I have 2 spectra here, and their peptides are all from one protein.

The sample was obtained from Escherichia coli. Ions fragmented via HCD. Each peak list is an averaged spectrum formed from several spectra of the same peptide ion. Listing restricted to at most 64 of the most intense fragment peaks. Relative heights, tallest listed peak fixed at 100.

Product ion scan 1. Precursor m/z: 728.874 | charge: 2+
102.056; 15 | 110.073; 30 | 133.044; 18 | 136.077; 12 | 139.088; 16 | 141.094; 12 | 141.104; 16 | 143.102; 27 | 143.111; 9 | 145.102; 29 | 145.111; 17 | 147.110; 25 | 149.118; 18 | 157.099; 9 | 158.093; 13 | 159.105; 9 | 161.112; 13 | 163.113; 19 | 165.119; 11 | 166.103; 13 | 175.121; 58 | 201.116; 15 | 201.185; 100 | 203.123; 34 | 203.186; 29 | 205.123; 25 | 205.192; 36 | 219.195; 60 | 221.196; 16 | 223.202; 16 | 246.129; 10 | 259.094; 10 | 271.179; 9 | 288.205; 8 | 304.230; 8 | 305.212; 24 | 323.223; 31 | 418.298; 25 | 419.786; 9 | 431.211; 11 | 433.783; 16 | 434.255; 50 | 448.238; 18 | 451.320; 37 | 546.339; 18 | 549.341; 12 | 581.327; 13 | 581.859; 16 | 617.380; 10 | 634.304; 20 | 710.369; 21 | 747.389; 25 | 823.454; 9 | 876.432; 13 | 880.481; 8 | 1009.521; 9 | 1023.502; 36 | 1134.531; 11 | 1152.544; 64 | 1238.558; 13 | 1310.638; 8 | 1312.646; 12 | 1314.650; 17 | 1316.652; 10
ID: (+304.21)-EFELGEC(+57.02)LR [confident, 99%]
Peak labels:
175.121  y1
434.255  b1
1023.502  y8
747.389  y6
305.212  tag ion
710.369  b3
634.304  y5
133.044  Imm-C(cam)
448.238  y3
102.056  Imm-E
876.432  y7
158.093  y1-NH3
581.327  b2
431.211  y3-NH3
1009.521  b6
823.454  b4
271.179  y2-NH3
288.205  y2
880.481  b5

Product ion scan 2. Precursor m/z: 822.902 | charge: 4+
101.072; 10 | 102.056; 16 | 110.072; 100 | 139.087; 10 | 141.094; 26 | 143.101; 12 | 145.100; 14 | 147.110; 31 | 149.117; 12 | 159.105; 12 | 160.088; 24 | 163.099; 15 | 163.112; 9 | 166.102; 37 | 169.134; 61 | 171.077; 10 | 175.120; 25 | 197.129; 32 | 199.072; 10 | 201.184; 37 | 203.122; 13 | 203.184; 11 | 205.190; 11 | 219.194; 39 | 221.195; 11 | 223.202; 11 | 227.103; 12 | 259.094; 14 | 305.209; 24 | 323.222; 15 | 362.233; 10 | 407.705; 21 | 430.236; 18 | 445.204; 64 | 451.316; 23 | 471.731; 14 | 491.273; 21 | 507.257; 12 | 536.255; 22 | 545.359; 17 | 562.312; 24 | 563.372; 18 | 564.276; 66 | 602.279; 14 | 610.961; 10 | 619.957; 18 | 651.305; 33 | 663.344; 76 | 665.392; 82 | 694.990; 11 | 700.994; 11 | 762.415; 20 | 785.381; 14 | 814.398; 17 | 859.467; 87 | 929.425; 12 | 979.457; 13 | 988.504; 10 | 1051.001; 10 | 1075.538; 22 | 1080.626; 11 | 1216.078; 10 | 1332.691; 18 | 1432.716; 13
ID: (+304.21)-GEAHDQEFTIHC(+57.02)QVSGLSEPVVGTGSSR [confident, 99%]
Peak labels:
110.072  Imm-H
859.467  y9
663.344  y7
564.276  y6
169.134  int PV-CO
651.305  b9-H2O(2+)
197.129  int PV
175.120  y1
305.209  tag ion
562.312  b3
1075.538  y11
536.255  b7(2+)
407.705  b5(2+)
491.273  b2
762.415  y8
1332.691  y14
619.957  b13(3+)
430.236  y9(2+)
814.398  b5
102.056  Imm-E
471.731  b6(2+)
785.381  b11(2+)
1432.716  b10
227.103  int EP
929.425  b13(2+)
507.257  y5
700.994  b16(3+)
1051.001  b16(2+)
362.233  b1
101.072  Imm-Q
988.504  y10

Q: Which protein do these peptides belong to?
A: Ribonuclease 3 (rnc, P0A7Y0).

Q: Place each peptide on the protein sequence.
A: EFELGECLR (87-95), GEAHDQEFTIHCQVSGLSEPVVGTGSSR (181-208).

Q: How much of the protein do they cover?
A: Coverage by residue: 37 of 226 (16%).